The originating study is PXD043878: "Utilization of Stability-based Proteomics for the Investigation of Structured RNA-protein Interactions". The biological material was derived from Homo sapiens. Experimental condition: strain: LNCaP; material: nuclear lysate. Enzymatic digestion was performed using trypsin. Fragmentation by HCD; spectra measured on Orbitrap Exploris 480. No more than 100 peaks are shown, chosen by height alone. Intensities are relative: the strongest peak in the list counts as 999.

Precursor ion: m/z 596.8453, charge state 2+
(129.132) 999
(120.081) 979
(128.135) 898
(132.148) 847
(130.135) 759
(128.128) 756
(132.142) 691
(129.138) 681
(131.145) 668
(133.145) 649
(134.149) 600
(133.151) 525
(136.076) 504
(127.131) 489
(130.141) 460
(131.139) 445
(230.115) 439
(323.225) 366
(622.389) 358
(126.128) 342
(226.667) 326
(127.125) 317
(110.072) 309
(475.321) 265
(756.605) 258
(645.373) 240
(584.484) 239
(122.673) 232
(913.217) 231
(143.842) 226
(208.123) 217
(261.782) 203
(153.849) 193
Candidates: unknown